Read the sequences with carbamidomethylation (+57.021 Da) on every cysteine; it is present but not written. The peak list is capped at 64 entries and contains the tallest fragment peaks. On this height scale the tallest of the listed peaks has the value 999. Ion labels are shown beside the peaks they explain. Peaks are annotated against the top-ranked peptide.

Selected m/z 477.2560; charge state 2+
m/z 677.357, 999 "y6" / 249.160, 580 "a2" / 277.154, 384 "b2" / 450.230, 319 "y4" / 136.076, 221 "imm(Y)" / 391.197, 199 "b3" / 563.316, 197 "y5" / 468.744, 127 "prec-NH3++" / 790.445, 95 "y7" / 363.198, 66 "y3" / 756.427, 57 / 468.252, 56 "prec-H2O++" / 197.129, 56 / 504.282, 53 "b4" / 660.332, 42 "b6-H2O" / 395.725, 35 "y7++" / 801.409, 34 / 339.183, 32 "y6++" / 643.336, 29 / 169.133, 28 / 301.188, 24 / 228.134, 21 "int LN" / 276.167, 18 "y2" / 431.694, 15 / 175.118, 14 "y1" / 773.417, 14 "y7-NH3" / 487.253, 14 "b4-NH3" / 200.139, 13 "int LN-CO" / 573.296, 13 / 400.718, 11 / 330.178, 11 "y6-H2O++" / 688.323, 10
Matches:
1) YLNLSSTR (99%)
Molecular formula: C41H68N12O14; Theoretical neutral mass: 952.4978 Da; Error: -0.4 ppm; Intensity explained: 93%; Precursor neutral mass: 952.497 Da; Stretches of unproven order: none

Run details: The sample: run type: standard. Fragmentation used: HCD. Source: synthetic peptides.